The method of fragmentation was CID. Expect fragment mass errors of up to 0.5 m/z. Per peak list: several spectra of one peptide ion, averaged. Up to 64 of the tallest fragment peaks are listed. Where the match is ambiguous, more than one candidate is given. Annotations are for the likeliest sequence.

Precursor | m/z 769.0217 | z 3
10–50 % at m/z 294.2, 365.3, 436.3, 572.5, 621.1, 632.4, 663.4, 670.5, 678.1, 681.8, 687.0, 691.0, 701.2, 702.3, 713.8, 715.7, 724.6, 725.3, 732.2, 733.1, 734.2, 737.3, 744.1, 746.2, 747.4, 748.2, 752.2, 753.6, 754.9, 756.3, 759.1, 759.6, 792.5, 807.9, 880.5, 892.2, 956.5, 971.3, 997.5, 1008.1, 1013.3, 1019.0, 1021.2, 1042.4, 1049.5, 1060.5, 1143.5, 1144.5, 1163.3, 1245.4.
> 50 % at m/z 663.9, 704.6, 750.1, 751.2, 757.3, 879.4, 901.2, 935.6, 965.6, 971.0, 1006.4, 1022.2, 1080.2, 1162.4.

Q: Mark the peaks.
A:
| m/z | ion |
|---|---|
| 294.2 | y2+ +FK |
| 436.3 | y4+ +AA |
| 663.4 | y6+ +NI |
| 792.5 | y7+ +E |
| 879.4 | y8+ +S |
| 1042.4 | y9+ +Y |
| 1143.5 | y10+ +T |
| 572.5 | y10++ |
| 807.9 | y15++ |
| 901.2 | y17++ +GE |
| 965.6 | y18++ +E |
| 1022.2 | y19++ +I |
| 1162.4 | b11+ |
| 632.4 | b12++ +T |
| 713.8 | b13++ +Y |
| 757.3 | b14++ +S |
| 935.6 | b17++ +ENI |
| 971.0 | b18++ +A |
| 1006.4 | b19++ +A |
| 1080.2 | b20++ +F |
| 1245.4 | b12-H2O+ |
| 997.5 | b19-H2O++ |
| 880.5 | y8+ isotope |
| 1144.5 | y10+ isotope |
| 1163.3 | b11+ isotope |

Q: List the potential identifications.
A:
#1 DFIEGEADDGITYSENIAAFK 0.99

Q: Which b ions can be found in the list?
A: b11, b12, b13, b14, b17, b18, b19 and b20.

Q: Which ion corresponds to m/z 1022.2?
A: The peak at m/z 1022.2 comes from y19++, that is, the last 19 residues (IEGEADDGITYSENIAAFK), charge 2+.